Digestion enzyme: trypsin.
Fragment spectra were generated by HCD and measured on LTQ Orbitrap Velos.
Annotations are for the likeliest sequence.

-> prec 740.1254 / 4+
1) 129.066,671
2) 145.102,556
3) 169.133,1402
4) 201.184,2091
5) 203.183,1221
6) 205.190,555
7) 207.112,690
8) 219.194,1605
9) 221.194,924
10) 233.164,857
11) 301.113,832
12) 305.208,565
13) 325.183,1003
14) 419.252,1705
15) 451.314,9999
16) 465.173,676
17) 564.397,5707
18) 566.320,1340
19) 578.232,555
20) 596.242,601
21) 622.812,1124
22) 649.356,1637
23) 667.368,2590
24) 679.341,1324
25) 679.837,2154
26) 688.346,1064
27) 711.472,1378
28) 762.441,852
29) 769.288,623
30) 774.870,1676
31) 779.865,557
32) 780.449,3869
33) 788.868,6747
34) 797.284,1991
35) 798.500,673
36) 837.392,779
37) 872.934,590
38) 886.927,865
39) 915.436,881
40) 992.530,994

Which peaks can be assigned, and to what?
451.314 y1, 564.397 y2, 711.472 y3, 798.500 y4, 419.252 b1, 566.320 b2, 667.368 b3, 780.449 b4, 992.530 b6, 622.812 b8(2+), 679.837 b9(2+), 788.868 b10(2+), 837.392 b11(2+), 886.927 b12(2+), 915.436 b13(2+), 649.356 b3-H2O, 762.441 b4-H2O, 779.865 b10-H2O(2+), 129.066 int. GA, 301.113 int. GAGD, 325.183 int. PVGA, 465.173 int. PDHD, 797.284 int. PDHDNW(diox), 305.208 cleaved tag

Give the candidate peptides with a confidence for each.
(itraq8)-NFTIPDHDNW(diox)PVGAGDSSFIK(itraq8), probability 90%

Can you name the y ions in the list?
y1, y2, y3 and y4.